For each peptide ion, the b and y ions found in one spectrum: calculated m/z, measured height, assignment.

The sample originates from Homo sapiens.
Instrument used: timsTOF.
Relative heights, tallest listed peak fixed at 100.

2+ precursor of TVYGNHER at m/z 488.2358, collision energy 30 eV
441.2205 ... 50 (y3)
555.2634 ... 53 (y4)
612.2849 ... 91 (y5)
672.3100 ... 46 (b6)
775.3482 ... 100 (y6)
874.4166 ... 19 (y7)

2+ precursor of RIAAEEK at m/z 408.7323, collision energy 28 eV
341.2296 ... 32 (b3)
412.2667 ... 38 (b4)
476.2351 ... 64 (y4)
541.3093 ... 100 (b5)
547.2722 ... 31 (y5)
660.3563 ... 46 (y6)
670.3519 ... 35 (b6)

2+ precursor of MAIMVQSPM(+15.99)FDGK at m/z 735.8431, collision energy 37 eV
203.0849 ... 65 (b2)
316.1689 ... 53 (b3)
447.2094 ... 41 (b4)
466.2296 ... 52 (y4)
546.2778 ... 56 (b5)
613.2650 ... 30 (y5)
674.3364 ... 46 (b6)
710.3178 ... 64 (y6)
797.3498 ... 100 (y7)
925.4084 ... 39 (y8)
1005.4566 ... 64 (b9)
1024.4768 ... 31 (y9)
1155.5173 ... 34 (y10)
1268.6013 ... 14 (y11)

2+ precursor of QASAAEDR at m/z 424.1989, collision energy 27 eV
290.1459 ... 75 (y2)
419.1885 ... 27 (y3)
490.2256 ... 44 (y4)
561.2627 ... 100 (y5)
648.2947 ... 69 (y6)
719.3318 ... 53 (y7)

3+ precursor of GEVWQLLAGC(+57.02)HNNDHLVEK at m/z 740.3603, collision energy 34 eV
375.2238 ... 18 (y3)
472.2191 ... 25 (b4)
553.2729 ... 43 (y9^2)
600.2776 ... 11 (b5)
625.3668 ... 4 (y5)
661.7990 ... 44 (y11^2)
697.3175 ... 100 (y12^2)
713.3617 ... 22 (b6)
740.3435 ... 28 (b13^2)
740.3937 ... 4 (y6)
753.8596 ... 52 (y13^2)
810.4016 ... 40 (y14^2)
826.4457 ... 14 (b7)
874.4308 ... 34 (y15^2)
967.4705 ... 27 (y16^2)
968.4796 ... 33 (y8)
1017.0047 ... 17 (y17^2)
1036.9840 ... 23 (b18^2)
1265.5691 ... 7 (y10)

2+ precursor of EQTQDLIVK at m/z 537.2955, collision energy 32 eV
359.1561 ... 100 (b3)
359.2653 ... 37 (y3)
472.3493 ... 21 (y4)
587.3763 ... 27 (y5)
602.2416 ... 60 (b5)
715.3257 ... 38 (b6)
715.4349 ... 41 (y6)
816.4825 ... 32 (y7)

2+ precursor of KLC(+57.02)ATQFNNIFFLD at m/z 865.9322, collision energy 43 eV
247.1288 ... 100 (y2)
402.2169 ... 10 (b3)
541.2657 ... 15 (y4)
702.3604 ... 49 (b6)
963.4717 ... 16 (b8)
1077.5146 ... 33 (b9)
1190.5986 ... 53 (b10)
1484.7355 ... 9 (b12)

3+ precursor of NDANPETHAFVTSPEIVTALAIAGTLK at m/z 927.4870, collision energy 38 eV
230.0771 ... 62 (b2)
301.1143 ... 44 (b3)
361.2445 ... 33 (y3)
415.1572 ... 27 (b4)
418.2660 ... 84 (y4)
479.8002 ... 41 (y10^2)
489.3031 ... 25 (y5)
549.2360 ... 39 (b10^2)
598.7702 ... 56 (b11^2)
602.3872 ... 30 (y6)
641.2526 ... 27 (b6)
649.2940 ... 21 (b12^2)
673.4243 ... 64 (y7)
692.8101 ... 54 (b13^2)
698.9241 ... 100 (y14^2)
741.3364 ... 40 (b14^2)
742.3002 ... 7 (b7)
742.4401 ... 47 (y15^2)
786.5084 ... 78 (y8)
792.9640 ... 24 (y16^2)
805.8577 ... 48 (b15^2)
857.5455 ... 53 (y9)
862.3997 ... 72 (b16^2)
879.3591 ... 8 (b8)
911.9340 ... 31 (b17^2)
916.0324 ... 18 (y18^2)
950.3962 ... 14 (b9)
958.5931 ... 66 (y10)
962.4578 ... 19 (b18^2)
997.9763 ... 44 (b19^2)
1054.5184 ... 29 (b20^2)
1057.6616 ... 59 (y11)
1090.0370 ... 29 (b21^2)
1097.4647 ... 12 (b10)
1146.5790 ... 25 (b22^2)
1170.7456 ... 10 (y12)
1182.0975 ... 19 (b23^2)
1183.6520 ... 25 (y23^2)
1196.5331 ... 41 (b11)
1240.6733 ... 18 (y24^2)
1297.5808 ... 8 (b12)
1384.6128 ... 22 (b13)
1396.8409 ... 22 (y14)
1483.8730 ... 3 (y15)